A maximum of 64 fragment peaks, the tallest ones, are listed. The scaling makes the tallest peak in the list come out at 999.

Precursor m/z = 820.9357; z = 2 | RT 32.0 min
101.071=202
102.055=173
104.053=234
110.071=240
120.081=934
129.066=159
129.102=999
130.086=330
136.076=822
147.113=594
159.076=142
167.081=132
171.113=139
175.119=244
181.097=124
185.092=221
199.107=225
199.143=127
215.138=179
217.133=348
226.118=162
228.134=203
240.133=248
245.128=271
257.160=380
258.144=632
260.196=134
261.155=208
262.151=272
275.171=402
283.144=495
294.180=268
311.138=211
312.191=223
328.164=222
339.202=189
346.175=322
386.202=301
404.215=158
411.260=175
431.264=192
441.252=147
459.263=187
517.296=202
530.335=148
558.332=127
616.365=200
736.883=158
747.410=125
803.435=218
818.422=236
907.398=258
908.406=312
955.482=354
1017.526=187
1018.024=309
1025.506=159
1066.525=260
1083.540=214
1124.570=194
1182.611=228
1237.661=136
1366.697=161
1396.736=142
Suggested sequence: FPTLVQHTDVLENK, confident
Mods: none | Elemental formula: C74H117N19O23 | Mass error: -0.1 ppm | Intensity explained: 46% | Cleavages seen: 8 of 13 | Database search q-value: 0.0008 | Precursor neutral mass: 1639.857 Da | Stretches of unproven order: F1-P2, T8-E12
Peak labels: 147.11 -> y1, 261.16 -> y2, 818.42 -> y7, 955.48 -> y8, 1083.54 -> y9, 1182.61 -> y10, 1396.74 -> y12, 245.13 -> b2, 346.18 -> b3, 459.26 -> b4, 558.33 -> b5, 129.10 -> y1-H2O, 130.09 -> y1-NH3, 1066.53 -> y9-NH3, 328.16 -> b3-H2O, 441.25 -> b4-H2O, 217.13 -> a2, 431.26 -> a4, 530.34 -> a5, 294.18 -> internal-PTL-H2O, 312.19 -> internal-PTL, 411.26 -> internal-PTLV, 101.07 -> Q immonium, 102.06 -> E immonium, 110.07 -> H immonium, 120.08 -> F immonium

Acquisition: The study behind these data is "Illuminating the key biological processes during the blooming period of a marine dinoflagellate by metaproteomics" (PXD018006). Source organism: Prorocentrum donghaiense. Recorded for this sample: material: cells (field phytoplankton); setting: coastal sea, dinoflagellate bloom area; extract: tryptic peptides, high-pH reversed-phase fraction. Digestion was done with trypsin. Instrument: Q Exactive HF, HCD.